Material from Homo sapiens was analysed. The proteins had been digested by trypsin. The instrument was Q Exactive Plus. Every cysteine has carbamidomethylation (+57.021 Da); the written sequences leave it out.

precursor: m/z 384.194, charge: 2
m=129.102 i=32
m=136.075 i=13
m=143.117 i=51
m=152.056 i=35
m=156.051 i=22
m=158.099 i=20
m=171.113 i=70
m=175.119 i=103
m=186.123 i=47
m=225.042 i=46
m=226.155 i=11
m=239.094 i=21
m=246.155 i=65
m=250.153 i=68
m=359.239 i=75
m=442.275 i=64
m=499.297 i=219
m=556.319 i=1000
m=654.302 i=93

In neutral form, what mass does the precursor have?
766.373 Da, i.e. (m/z − 1.00728) × 2.

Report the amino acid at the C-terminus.
Arginine, symbol R.

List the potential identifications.
LGGT[+79.9663]LAR - firm

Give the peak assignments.
- 175.119: y1
- 246.155: y2
- 359.239: y3
- 654.302: y6
- 171.113: b2
- 442.275: y4-H3PO4
- 499.297: y5-H3PO4
- 250.153: y5-H3PO4++
- 556.319: y6-H3PO4
- 143.117: a2

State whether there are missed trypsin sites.
No missed cleavages.

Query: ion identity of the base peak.
m/z 556.319 is identified as y6-H3PO4, representing the last 6 residues (GGTLAR), charge 1+ after loss of phosphoric acid.